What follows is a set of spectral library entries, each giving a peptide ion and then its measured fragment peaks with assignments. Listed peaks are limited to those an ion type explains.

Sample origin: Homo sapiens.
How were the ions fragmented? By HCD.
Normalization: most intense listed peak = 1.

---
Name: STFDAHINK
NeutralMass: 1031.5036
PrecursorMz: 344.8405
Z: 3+
mass_to_charge: [110.072, 120.081, 129.103, 130.086, 147.113, 161.092, 171.077, 189.087, 209.105, 221.129, 223.155, 231.113, 235.108, 244.129, 249.123, 251.150, 256.153, 261.156, 263.103, 291.671, 322.188, 324.130, 338.838, 349.185, 374.240, 413.714, 414.209, 422.719, 437.214, 471.201, 473.244, 511.299, 582.336, 680.342, 697.363]
intensity: [0.25, 1.00, 0.37, 0.12, 0.17, 0.42, 0.05, 0.24, 0.13, 0.46, 0.06, 0.15, 0.18, 0.06, 0.06, 0.09, 0.11, 0.27, 0.22, 0.25, 0.11, 0.33, 0.09, 0.25, 0.27, 0.07, 0.06, 0.50, 0.24, 0.13, 0.05, 0.20, 0.37, 0.06, 0.61]
ion: ["imm. H", "imm. F", "y1-H2O", "y1-NH3", "y1", "a2", "b2-H2O", "b2", "int. AH", "int. TF-CO", "int. HI-CO", "int. TF-H2O", "int. FD-CO", "y2-NH3", "int. TF", "int. HI", "y4(2+)", "y2", "int. FD", "y5(2+)", "int. AHI", "int. DAH", "prec-H2O(3+)", "y6(2+)", "y3", "y7-H2O(2+)", "y7-NH3(2+)", "y7(2+)", "int. DAHI", "int. FDAH", "y8(2+)", "y4", "y5", "y6-NH3", "y6"]
Match probability: 99%

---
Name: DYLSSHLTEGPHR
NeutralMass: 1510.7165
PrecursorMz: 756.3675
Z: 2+
mass_to_charge: [110.072, 136.076, 175.119, 251.103, 251.150, 279.098, 392.182, 409.231, 425.218, 461.207, 466.254, 473.751, 517.266, 551.776, 560.780, 595.297, 617.319, 675.311, 685.297, 696.344, 698.855, 703.308, 747.361, 788.395, 809.426, 816.389, 946.488, 1028.483, 1033.517, 1046.483, 1103.509, 1120.558, 1233.635, 1337.628]
intensity: [0.16, 0.06, 0.41, 0.72, 0.04, 0.78, 0.30, 0.09, 0.04, 0.07, 0.79, 0.31, 0.08, 0.06, 0.60, 0.24, 0.42, 0.22, 0.18, 1.00, 0.43, 0.22, 0.47, 0.06, 0.78, 0.21, 0.59, 0.06, 0.56, 0.16, 0.09, 0.77, 0.15, 0.07]
ion: ["imm. H", "imm. Y", "y1", "a2", "int. HL", "b2", "b3", "y3", "int. LSSH", "b4-H2O", "y4", "y8(2+)", "y9(2+)", "y10-H2O(2+)", "y10(2+)", "y5", "y11(2+)", "a6", "b6-H2O", "y6", "y12(2+)", "b6", "prec-H2O(2+)", "a7", "y7", "b7", "y8", "b9-H2O", "y9", "b9", "b10", "y10", "y11", "b12"]
Match probability: 99%

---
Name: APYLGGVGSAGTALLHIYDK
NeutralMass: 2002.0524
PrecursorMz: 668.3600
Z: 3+
mass_to_charge: [110.072, 129.103, 130.087, 136.076, 141.103, 147.114, 169.098, 214.120, 223.157, 228.135, 233.130, 251.151, 261.124, 262.142, 314.152, 332.162, 364.238, 374.210, 417.251, 425.204, 435.275, 445.248, 502.269, 529.245, 538.287, 657.341, 675.349, 771.405, 784.397, 788.434, 901.516, 972.552, 1130.628, 1201.659, 1327.710, 1345.719]
intensity: [0.25, 0.35, 0.21, 1.00, 0.40, 0.23, 0.48, 0.08, 0.06, 0.07, 0.39, 0.18, 0.33, 0.23, 0.07, 0.45, 0.27, 0.15, 0.17, 0.53, 0.11, 0.15, 0.07, 0.07, 0.28, 0.06, 0.45, 0.06, 0.07, 0.35, 0.33, 0.21, 0.37, 0.17, 0.06, 0.15]
ion: ["imm. H", "y1-H2O", "y1-NH3", "imm. Y", "a2", "y1", "b2", "int. GGV", "int. LH-CO", "int. LGG", "int. PY-CO", "int. LH", "int. PY", "y2", "b3-H2O", "b3", "int. LLH", "int. PYL", "a4", "y3", "int. ALLH", "b4", "b5", "int. HIYD", "y4", "y5-H2O", "y5", "y6-NH3", "b9-H2O", "y6", "y7", "y8", "y10", "y11", "y13-H2O", "y13"]
Match probability: 99%

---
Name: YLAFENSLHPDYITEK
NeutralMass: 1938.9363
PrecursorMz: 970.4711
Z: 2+
mass_to_charge: [110.071, 120.081, 129.102, 130.086, 136.076, 147.113, 191.117, 219.114, 231.097, 249.160, 258.145, 276.155, 277.120, 277.154, 348.152, 348.192, 376.149, 377.202, 391.161, 452.223, 461.238, 490.288, 624.306, 653.351, 723.356, 768.374, 787.884, 796.883, 832.399, 865.429, 888.949, 961.475, 984.470, 1002.488, 1047.522, 1058.489, 1075.521, 1115.574, 1184.612, 1202.610, 1287.610, 1299.615, 1316.643, 1445.699, 1450.659, 1563.751, 1592.741, 1646.788, 1663.796]
intensity: [0.03, 0.11, 0.09, 0.10, 0.40, 0.16, 0.04, 0.06, 0.03, 0.63, 0.12, 0.04, 0.07, 0.53, 0.06, 0.29, 0.12, 0.35, 0.03, 0.03, 0.04, 0.07, 0.03, 0.27, 0.03, 0.07, 0.03, 0.16, 0.24, 1.00, 0.11, 0.07, 0.18, 0.39, 0.08, 0.04, 0.28, 0.11, 0.03, 0.16, 0.11, 0.03, 0.18, 0.16, 0.03, 0.07, 0.07, 0.08, 0.11]
ion: ["imm. H", "imm. F", "y1-H2O", "y1-NH3", "imm. Y", "y1", "int. AF-CO", "int. AF", "int. TE", "a2", "y2-H2O", "y2", "int. FE", "b2", "int. AFE", "b3", "int. PDY", "y3", "int. FEN", "int. NSLH", "int. LAFE", "y4", "b5", "y5", "y12(2+)", "y6", "y13-H2O(2+)", "y13(2+)", "y14(2+)", "y7", "y15(2+)", "prec-H2O(2+)", "y8-H2O", "y8", "a9", "b9-NH3", "b9", "y9", "y10-H2O", "y10", "b11", "y11-NH3", "y11", "y12", "b12", "b13", "y13", "b14-H2O", "y14"]
Match probability: 90%